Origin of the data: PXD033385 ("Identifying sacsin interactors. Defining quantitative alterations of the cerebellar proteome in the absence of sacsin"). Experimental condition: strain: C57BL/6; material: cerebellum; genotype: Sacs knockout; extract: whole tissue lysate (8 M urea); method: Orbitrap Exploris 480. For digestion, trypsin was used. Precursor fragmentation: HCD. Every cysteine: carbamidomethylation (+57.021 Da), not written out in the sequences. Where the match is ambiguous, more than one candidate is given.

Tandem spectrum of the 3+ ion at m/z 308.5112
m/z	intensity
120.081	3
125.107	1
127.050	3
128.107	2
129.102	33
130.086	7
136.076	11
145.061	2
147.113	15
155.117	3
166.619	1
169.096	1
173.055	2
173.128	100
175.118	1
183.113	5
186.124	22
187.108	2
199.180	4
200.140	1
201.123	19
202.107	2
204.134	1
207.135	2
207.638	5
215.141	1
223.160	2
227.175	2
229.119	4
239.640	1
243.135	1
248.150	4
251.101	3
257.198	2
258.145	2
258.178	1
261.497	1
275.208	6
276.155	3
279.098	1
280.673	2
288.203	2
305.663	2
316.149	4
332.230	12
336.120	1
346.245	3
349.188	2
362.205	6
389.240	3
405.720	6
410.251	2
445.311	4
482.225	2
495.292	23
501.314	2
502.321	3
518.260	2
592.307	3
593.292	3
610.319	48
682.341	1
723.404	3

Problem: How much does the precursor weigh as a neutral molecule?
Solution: Neutral mass = 3 × (m/z − 1.00728) = 922.512 Da.

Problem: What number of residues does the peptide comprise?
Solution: 8 residues.

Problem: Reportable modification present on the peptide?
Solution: Negative.

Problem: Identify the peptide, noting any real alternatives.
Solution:
1. LSLDYGKK 99%

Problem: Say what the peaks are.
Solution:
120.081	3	?
125.107	1	?
127.050	3	?
128.107	2	?
129.102	33	y(1)-18
130.086	7	y(1)-17
136.076	11	Imm-Y
145.061	2	?
147.113	15	y(1)
155.117	3	?
166.619	1	y(3)(2+)
169.096	1	?
173.055	2	?
173.128	100	a(2)
175.118	1	?
183.113	5	b(2)-18
186.124	22	internal GK
187.108	2	?
199.180	4	?
200.140	1	?
201.123	19	b(2)
202.107	2	?
204.134	1	?
207.135	2	?
207.638	5	?
215.141	1	?
223.160	2	?
227.175	2	?
229.119	4	internal LD
239.640	1	y(4)-17(2+)
243.135	1	?
248.150	4	y(4)(2+)
251.101	3	internal DY-28
257.198	2	y(2)-18
258.145	2	?
258.178	1	y(2)-17
261.497	1	?
275.208	6	y(2)
276.155	3	?
279.098	1	internal DY
280.673	2	?
288.203	2	?
305.663	2	y(5)(2+)
316.149	4	internal SLD
332.230	12	y(3)
336.120	1	internal DYG
346.245	3	?
349.188	2	internal YGK
362.205	6	y(6)(2+)
389.240	3	?
405.720	6	y(7)(2+)
410.251	2	?
445.311	4	?
482.225	2	?
495.292	23	y(4)
501.314	2	?
502.321	3	?
518.260	2	?
592.307	3	?
593.292	3	y(5)-17
610.319	48	y(5)
682.341	1	?
723.404	3	y(6)

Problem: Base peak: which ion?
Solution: The signal at m/z 173.128 corresponds to a(2), namely the first 2 residues (LS), charge 1+, minus CO.

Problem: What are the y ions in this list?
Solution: y1, y2, y3, y4, y5, y6 and y7.